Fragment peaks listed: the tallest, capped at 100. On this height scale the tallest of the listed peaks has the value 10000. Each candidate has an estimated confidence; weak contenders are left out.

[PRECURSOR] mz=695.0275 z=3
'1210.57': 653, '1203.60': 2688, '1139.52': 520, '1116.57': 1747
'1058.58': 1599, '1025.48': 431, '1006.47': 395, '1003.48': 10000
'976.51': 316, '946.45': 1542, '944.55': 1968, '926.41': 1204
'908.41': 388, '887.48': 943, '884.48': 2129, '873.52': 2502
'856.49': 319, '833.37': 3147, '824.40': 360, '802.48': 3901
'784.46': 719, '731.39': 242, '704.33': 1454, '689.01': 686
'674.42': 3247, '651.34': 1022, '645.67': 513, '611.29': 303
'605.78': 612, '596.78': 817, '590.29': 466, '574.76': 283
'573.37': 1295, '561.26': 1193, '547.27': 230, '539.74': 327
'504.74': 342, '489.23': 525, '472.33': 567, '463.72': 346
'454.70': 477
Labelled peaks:
802.48 y7
674.42 y6
873.52 y8
884.48 y17^2+
944.55 y9
1058.58 y10
573.37 y5
926.41 b8
561.26 b10-18^2+
596.78 b11-18^2+
784.46 y7-18
689.01 precursor-18^3+
1210.57 b11
605.78 b11^2+
472.33 y4
1139.52 b10
454.70 b8-18^2+
1025.48 b9
908.41 b8-18
463.72 b8^2+
504.74 b9-17^2+
856.49 y8-17
Possible peptides: {"[Formyl]-TWGGRPENVNAAQTTLLAR": 0.55, "T[Formyl]WGGRPENVNAAQTTLLAR": 0.30}
Protein: Fructose-bisphosphate aldolase 2, chloroplastic (FBA2, Q944G9); Protein positions: 348-366; Organism: Arabidopsis thaliana; Precursor neutral mass: 2082.061 Da

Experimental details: The sample originates from Arabidopsis thaliana. Recorded for this sample: strain: Col-0; time: 2.5 weeks growth; medium: soil, 16 hour photoperiod. Proteolysis: trypsin. Data acquired on Q Exactive.